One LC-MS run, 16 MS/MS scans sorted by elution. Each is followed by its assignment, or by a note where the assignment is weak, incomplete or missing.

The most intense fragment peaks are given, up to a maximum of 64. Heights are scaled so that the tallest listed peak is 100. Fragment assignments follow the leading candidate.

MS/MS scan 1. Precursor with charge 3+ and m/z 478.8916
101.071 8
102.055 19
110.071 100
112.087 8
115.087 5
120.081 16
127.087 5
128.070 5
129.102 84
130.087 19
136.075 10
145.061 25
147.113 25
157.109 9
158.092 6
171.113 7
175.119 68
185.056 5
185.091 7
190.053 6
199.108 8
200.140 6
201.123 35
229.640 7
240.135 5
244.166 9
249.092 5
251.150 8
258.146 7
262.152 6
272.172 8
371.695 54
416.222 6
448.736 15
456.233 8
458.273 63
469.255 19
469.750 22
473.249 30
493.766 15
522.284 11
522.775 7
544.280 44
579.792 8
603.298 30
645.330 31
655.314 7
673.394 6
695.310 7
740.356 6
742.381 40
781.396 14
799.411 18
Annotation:
175.119: y1 +R
262.152: y2 +S
458.273: y4 +PV
229.640: y4²⁺
673.394: y6 +SK
493.766: y9²⁺ +PSE
522.284: y10²⁺ +G
579.792: y11²⁺ +N(+0.98)
157.109: y1-H2O
158.092: y1-NH3
249.092: a2
102.055: imm(E)
112.087: imm(R-NH3)
Likeliest peptide: M(+15.99)EN(+0.98)GPSESKPVSR [0.90]
Modifications: oxidation on M1 and deamidation on N3
Monoisotopic mass: 1433.6457 Da

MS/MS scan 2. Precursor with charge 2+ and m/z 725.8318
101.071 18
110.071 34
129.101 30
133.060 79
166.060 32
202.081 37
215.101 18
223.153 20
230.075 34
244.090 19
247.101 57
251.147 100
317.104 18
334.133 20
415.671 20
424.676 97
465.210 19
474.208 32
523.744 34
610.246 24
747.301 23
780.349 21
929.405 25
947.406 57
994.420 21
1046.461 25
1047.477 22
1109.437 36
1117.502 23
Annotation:
133.060: y1 +N
247.101: y2 +N
334.133: y3 +S
251.147: b2 +LH
610.246: b5 +DED
747.301: b6 +H
424.676: b7²⁺ +T
947.406: b8 +V
474.208: b8²⁺
523.744: b9²⁺ +V
230.075: y2-NH3
317.104: y3-NH3
415.671: b7-H2O²⁺
929.405: b8-H2O
465.210: b8-H2O²⁺
223.153: a2
202.081: int SN
110.071: imm(H)
Likeliest peptide: LHDEDHTVVASNN [0.99]
Modifications: none
Monoisotopic mass: 1449.6484 Da

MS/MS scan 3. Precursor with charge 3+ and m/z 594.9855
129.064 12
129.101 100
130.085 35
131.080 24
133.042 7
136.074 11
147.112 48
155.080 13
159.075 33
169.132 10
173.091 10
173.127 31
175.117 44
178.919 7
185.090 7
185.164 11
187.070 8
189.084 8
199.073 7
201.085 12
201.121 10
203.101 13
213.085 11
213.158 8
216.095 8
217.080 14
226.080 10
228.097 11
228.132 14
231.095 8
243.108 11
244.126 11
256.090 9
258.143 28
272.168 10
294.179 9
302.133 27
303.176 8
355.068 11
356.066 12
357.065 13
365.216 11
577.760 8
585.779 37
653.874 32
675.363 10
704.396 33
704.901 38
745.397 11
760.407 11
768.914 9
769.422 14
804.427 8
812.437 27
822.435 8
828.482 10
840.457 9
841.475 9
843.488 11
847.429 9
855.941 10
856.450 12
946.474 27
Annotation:
147.112: y1 +K
828.482: y7
653.874: y11²⁺
704.396: y12²⁺ +T
768.914: y13²⁺ +E
812.437: y14²⁺ +S
855.941: y15²⁺ +S
159.075: b2 +AS
129.101: y1-H2O
130.085: y1-NH3
258.143: y2-H2O
760.407: y13-NH3²⁺
847.429: y15-NH3²⁺
228.097: b3-H2O
131.080: a2
704.901: y12²⁺+i
769.422: y13²⁺+i
856.450: y15²⁺+i
Likeliest peptide: ASSETPRPQPVDKLEK picked at isotope +1 [0.90]
Modifications: none
Monoisotopic mass: 1780.9319 Da

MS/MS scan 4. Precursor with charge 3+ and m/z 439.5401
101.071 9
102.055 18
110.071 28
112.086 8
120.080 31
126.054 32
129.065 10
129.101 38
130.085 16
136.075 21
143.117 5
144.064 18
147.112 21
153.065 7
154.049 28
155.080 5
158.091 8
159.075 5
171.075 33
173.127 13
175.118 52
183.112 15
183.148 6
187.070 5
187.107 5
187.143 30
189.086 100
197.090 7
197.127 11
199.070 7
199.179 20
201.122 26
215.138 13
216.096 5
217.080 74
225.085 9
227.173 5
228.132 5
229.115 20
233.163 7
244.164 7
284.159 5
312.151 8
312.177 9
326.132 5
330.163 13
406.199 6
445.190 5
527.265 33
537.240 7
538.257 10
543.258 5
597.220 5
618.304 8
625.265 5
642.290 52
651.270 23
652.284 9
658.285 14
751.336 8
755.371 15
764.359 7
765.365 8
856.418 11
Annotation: -
Likeliest peptide: no confident match

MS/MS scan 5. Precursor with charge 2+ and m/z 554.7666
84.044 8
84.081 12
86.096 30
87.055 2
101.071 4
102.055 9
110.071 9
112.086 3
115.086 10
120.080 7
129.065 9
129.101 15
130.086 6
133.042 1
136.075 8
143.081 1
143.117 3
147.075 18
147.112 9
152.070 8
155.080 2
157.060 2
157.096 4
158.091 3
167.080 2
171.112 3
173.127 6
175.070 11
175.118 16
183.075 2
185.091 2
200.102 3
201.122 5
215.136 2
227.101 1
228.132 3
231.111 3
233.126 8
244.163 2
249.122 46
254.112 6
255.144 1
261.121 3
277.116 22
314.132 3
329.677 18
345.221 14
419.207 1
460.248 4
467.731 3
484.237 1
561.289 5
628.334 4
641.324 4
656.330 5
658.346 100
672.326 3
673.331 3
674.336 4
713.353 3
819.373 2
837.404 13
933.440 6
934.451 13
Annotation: -
Likeliest peptide: none found

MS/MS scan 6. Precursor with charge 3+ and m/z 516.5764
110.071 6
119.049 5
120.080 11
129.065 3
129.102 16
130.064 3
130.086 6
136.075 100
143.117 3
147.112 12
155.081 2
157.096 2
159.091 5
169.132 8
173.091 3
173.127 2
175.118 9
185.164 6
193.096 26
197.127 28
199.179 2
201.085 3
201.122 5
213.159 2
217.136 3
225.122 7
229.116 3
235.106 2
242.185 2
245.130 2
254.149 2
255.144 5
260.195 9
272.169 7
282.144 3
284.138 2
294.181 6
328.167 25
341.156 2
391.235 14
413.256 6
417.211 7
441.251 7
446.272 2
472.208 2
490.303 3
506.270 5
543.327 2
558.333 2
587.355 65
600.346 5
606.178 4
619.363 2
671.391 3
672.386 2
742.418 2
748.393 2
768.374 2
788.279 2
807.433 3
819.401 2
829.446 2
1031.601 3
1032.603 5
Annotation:
147.112: y1 +K
260.195: y2 +L
446.272: y3 +W
543.327: y4 +P
272.169: y4²⁺
600.346: y5 +G
671.391: y6 +A
742.418: y7 +A
829.446: y8 +S
606.178: b5
129.102: y1-H2O
130.086: y1-NH3
242.185: y2-H2O
788.279: b7-H2O
110.071: imm(H)
159.091: imm(W)
Likeliest peptide: C(+47.98)TTDHISAAGPWLK [0.35]; something unlisted [0.65]

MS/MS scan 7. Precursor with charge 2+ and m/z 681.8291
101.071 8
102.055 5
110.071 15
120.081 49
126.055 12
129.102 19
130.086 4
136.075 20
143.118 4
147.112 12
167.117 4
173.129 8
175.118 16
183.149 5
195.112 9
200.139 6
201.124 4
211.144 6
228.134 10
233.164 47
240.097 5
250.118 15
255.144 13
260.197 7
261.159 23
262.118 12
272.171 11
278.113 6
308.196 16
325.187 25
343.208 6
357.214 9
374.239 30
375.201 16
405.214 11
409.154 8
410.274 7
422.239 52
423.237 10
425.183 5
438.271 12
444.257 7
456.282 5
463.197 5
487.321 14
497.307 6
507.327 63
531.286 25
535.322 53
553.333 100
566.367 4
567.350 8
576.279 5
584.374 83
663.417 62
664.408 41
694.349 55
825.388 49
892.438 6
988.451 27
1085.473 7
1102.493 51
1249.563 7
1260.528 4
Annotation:
175.118: y1 +R
272.171: y2 +P
343.208: y3 +A
444.257: y4 +T
531.286: y5 +S
694.349: y6 +Y
825.388: y7 +M
988.451: y8 +Y
1102.493: y9 +N
1249.563: y10 +F
261.159: b2 +LF
375.201: b3 +N
255.144: y2-NH3
1085.473: y9-NH3
233.164: a2
409.154: int NYM
425.183: int FNY
120.081: imm(F)
136.075: imm(Y)
Likeliest peptide: LFNYMYSTAPR [0.99]
Modifications: none
Monoisotopic mass: 1361.6438 Da

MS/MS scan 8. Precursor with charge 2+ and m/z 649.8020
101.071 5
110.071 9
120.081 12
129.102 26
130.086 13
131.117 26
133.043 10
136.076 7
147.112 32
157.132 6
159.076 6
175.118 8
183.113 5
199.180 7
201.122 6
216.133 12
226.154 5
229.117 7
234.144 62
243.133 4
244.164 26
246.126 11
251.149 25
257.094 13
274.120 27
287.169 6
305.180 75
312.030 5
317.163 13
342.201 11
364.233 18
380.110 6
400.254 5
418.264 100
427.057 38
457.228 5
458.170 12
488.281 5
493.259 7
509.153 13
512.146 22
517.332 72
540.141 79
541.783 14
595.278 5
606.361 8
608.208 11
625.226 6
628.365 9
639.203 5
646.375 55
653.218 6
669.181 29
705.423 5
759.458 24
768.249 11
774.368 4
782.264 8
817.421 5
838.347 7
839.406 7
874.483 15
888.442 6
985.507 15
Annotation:
147.112: y1 +K
234.144: y2 +S
305.180: y3 +A
418.264: y4 +L
517.332: y5 +V
646.375: y6 +E
759.458: y7 +L
874.483: y8 +D
274.120: b2 +IC(+57.02)
540.141: b4 +C(+47.98)D
653.218: b5 +L
782.264: b6 +E
129.102: y1-H2O
130.086: y1-NH3
216.133: y2-H2O
287.169: y3-H2O
400.254: y4-H2O
628.365: y6-H2O
246.126: a2
512.146: a4
625.226: a5
159.076: int AS
201.122: int DL-CO
229.117: int DL
243.133: int LE
312.030: int C(+57.02)C(+47.98)
342.201: int LEV
380.110: int C(+47.98)DL
427.057: int C(+57.02)C(+47.98)D
457.228: int DLEV
509.153: int C(+47.98)DLE
133.043: imm(C(cam))
Likeliest peptide: IC(+57.02)C(+47.98)DLEVLASK [0.90]
Modifications: carbamidomethylation on C2 and trioxidation on C3
Monoisotopic mass: 1297.5894 Da

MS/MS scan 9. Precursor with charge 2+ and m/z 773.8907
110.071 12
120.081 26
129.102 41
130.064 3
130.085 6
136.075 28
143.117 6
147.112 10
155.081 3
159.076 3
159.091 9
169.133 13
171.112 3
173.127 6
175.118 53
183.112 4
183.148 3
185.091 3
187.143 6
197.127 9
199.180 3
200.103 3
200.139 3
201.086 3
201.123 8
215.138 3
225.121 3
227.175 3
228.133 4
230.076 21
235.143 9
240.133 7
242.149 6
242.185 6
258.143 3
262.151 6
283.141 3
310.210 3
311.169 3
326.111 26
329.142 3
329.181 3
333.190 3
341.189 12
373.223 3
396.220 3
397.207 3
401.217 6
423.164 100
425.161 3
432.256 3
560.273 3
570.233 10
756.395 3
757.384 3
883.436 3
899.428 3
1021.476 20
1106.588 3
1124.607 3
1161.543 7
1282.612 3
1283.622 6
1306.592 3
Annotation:
175.118: y1 +R
326.111: y2 +C(+47.98)
423.164: y3 +P
570.233: y4 +F
242.185: b2 +KL
1124.607: b10
1106.588: b10-H2O
310.210: int LPV
401.217: int PVGF
120.081: imm(F)
Likeliest peptide: KLPVGFTFSFPC(+47.98)R [0.35]; something unlisted [0.65]

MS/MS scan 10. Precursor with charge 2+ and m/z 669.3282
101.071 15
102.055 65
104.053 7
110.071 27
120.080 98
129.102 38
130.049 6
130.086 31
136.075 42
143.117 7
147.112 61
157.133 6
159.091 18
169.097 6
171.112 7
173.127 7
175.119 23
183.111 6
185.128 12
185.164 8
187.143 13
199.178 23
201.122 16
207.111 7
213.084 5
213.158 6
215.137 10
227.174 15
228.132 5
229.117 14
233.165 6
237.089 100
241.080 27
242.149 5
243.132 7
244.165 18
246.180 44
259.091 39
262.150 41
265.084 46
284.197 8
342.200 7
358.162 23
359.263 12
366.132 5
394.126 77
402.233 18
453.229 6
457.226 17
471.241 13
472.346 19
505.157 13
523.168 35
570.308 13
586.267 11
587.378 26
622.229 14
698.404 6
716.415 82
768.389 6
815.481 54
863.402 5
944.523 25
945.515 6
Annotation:
147.112: y1 +K
246.180: y2 +V
359.263: y3 +I
472.346: y4 +L
587.378: y5 +D
716.415: y6 +E
815.481: y7 +V
944.523: y8 +E
265.084: b2 +C(+47.98)L
394.126: b3 +E
523.168: b4 +E
622.229: b5 +V
129.102: y1-H2O
130.086: y1-NH3
698.404: y6-H2O
505.157: b4-H2O
237.089: a2
366.132: a3
185.164: int IV-CO
199.178: int LI-CO
201.122: int EV-CO
213.158: int IV
215.137: int LE-CO
227.174: int LI
229.117: int EV
241.080: int EE-H2O
243.132: int LE
259.091: int EE
342.200: int DLI
457.226: int VEDL
471.241: int LEEV
102.055: imm(E)
Likeliest peptide: C(+47.98)LEEVEDLIVK [0.85]; something unlisted [0.15]
Modifications: trioxidation on C1
Monoisotopic mass: 1336.6432 Da

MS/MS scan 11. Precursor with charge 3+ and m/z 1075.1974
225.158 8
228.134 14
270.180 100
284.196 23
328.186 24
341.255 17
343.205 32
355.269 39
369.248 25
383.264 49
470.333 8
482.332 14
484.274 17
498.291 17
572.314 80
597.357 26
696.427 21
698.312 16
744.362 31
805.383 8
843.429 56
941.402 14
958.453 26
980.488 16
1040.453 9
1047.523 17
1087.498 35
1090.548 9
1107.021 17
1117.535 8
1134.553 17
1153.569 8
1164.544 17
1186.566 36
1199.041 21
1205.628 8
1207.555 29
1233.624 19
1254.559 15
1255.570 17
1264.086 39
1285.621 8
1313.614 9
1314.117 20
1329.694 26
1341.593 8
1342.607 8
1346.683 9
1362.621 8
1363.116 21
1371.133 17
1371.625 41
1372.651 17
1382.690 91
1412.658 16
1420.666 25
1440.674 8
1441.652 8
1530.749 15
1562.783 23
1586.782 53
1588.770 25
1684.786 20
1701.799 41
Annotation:
343.205: y3 +PAR
572.314: y5 +TQ
744.362: y7 +GD
843.429: y8 +V
958.453: y9 +D
1087.498: y10 +E
1186.566: y11 +V
1285.621: y12 +V
1382.690: y13 +P
1586.782: y15 +GF
1701.799: y16 +N(+0.98)
1207.555: y23²⁺
1264.086: y24²⁺ +L
1313.614: y25²⁺ +V
1371.133: y26²⁺ +D
1420.666: y27²⁺ +V
270.180: b3 +VGI
383.264: b4 +I
482.332: b5 +V
597.357: b6 +D
696.427: b7 +V
1684.786: y16-NH3
1199.041: y23-NH3²⁺
1255.570: y24-NH3²⁺
1362.621: y26-NH3²⁺
355.269: a4
284.196: int GII
328.186: int IVD
1314.117: y25²⁺+i
1363.116: y26-NH3²⁺+i
1371.625: y26²⁺+i
Likeliest peptide: VGIIVDVLSDTASNHN(+0.98)GFPVVEDVGDTQPAR picked at isotope +1 [0.90]
Modifications: deamidation on N16
Monoisotopic mass: 3221.5841 Da

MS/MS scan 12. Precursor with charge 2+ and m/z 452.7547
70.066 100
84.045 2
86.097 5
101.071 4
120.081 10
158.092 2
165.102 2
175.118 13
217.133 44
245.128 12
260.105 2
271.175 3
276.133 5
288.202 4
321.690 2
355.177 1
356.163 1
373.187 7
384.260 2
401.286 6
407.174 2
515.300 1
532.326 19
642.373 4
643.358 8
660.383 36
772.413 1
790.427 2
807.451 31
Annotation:
175.118: y1 +R
288.202: y2 +L
401.286: y3 +L
532.326: y4 +M
660.383: y5 +Q
807.451: y6 +F
245.128: b2 +PF
373.187: b3 +Q
158.092: y1-NH3
271.175: y2-NH3
384.260: y3-NH3
515.300: y4-NH3
643.358: y5-NH3
790.427: y6-NH3
355.177: b3-H2O
356.163: b3-NH3
217.133: a2
260.105: int QM
276.133: int FQ
407.174: int FQM
70.066: imm(P)
84.045: imm(Q-NH3)
86.097: imm(L/I)
101.071: imm(Q)
120.081: imm(F)
Likeliest peptide: PFQMLLR [0.99]
Modifications: none
Monoisotopic mass: 903.5000 Da

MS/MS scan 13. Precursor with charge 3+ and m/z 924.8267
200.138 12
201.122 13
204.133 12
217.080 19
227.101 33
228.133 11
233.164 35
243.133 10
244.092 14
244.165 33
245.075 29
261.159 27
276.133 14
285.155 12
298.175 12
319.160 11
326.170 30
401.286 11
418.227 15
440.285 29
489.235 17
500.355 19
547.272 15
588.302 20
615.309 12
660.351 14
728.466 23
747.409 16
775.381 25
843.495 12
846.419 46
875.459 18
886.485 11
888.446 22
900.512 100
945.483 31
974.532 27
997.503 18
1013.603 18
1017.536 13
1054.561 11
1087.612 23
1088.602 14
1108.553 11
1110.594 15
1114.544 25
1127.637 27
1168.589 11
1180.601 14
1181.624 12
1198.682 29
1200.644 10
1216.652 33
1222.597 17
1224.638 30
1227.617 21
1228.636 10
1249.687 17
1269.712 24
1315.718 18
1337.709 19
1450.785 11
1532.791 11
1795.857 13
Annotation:
401.286: y3 +LLR
500.355: y4 +V
728.466: y6 +LD
843.495: y7 +D
900.512: y8 +G
1013.603: y9 +L
1127.637: y10 +N
1198.682: y11 +A
1269.712: y12 +A
888.446: b8
1114.544: b10 +PE
1227.617: b11 +L
1228.636: y22-H2O²⁺
285.155: int NLG
615.309: int PELFQ
Likeliest peptide: IALSLM(+15.99)DQPELFQAANLGDLDVLLR picked at isotope +1 [0.98]
Modifications: oxidation on M6
Monoisotopic mass: 2770.4575 Da

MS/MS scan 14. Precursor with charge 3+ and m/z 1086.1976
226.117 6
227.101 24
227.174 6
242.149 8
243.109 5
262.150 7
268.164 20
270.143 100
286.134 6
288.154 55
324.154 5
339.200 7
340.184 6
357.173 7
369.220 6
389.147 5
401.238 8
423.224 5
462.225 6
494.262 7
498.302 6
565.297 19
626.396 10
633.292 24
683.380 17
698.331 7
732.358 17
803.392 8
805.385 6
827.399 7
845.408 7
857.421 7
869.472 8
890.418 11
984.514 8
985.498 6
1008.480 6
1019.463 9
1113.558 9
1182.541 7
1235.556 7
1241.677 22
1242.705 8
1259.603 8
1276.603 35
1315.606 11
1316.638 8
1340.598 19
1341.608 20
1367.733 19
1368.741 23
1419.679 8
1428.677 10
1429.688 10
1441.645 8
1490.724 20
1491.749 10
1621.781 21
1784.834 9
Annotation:
498.302: y4
683.380: y6 +AN
869.472: y8 +SV
984.514: y9 +D
1113.558: y10 +E
1276.603: y11 +Y
1490.724: y13 +TI
1621.781: y14 +M
1784.834: y15 +Y
288.154: b3 +SSL
401.238: b4 +L
1259.603: y11-NH3
1419.679: y25-NH3²⁺
270.143: b3-H2O
227.101: int PE
227.174: int LL
242.149: int VAA
268.164: int PVA
324.154: int PEP
339.200: int PVAA
340.184: int LPE
423.224: int PEPV
494.262: int PEPVA
565.297: int PEPVAA
Likeliest peptide: SSLLPEPVAATEEFYMTIYEDSVANHLTK picked at isotope +1 [0.90]
Modifications: none
Monoisotopic mass: 3254.5693 Da

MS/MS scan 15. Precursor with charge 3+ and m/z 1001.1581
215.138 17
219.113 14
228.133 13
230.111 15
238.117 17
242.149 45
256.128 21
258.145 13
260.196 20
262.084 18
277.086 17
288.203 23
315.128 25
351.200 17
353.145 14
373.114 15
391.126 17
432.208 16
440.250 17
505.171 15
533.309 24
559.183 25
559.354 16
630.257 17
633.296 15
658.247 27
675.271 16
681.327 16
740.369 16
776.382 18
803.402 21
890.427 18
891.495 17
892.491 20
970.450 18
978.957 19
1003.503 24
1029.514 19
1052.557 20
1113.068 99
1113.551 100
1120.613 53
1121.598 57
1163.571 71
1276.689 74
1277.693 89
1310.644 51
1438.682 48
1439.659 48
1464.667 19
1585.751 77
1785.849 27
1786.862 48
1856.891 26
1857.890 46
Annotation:
260.196: y2 +LK
533.309: y5 +MAA
776.382: y7 +QD
1438.682: y12
1585.751: y13 +F
1785.849: y15 +SL
1856.891: y16 +A
1113.068: y20²⁺
1163.571: y21²⁺ +T
315.128: b3 +ANE
675.271: b6 +M(+15.99)NV
559.183: b5-NH3
658.247: b6-NH3
238.117: int PAS-H2O
256.128: int PAS
373.114: int NEM(+15.99)-H2O
391.126: int NEM(+15.99)
440.250: int PASLA
505.171: int NEM(+15.99)N
1786.862: y15+i
1857.890: y16+i
Likeliest peptide: ANEM(+15.99)NVTPASLASLFEEEFKQDMAALK picked at isotope +1 [0.90]
Modifications: oxidation on M4
Monoisotopic mass: 2999.4256 Da

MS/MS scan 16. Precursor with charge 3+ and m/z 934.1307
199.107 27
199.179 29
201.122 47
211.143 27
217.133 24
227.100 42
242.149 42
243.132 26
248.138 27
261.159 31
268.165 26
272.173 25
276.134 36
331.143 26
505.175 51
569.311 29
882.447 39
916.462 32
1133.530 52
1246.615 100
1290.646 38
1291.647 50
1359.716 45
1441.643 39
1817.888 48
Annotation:
1133.530: y9
1246.615: y10 +L
1359.716: y11 +L
1817.888: y15
276.134: b2 +QF
505.175: b4-NH3
248.138: a2
Likeliest peptide: QFMDIFSLPEMTLLSC(+57.02)VNEHFLK picked at isotope +1 [0.60]; something unlisted [0.40]

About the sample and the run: Sample source (organism): Mus musculus. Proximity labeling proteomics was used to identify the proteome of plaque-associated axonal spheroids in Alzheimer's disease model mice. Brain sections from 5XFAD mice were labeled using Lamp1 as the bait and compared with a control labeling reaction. Sample details: treatment: proximity labeling with Lamp1 bait. Proteins were cut into peptides with trypsin. Instrument: Q Exactive; fragmentation: HCD.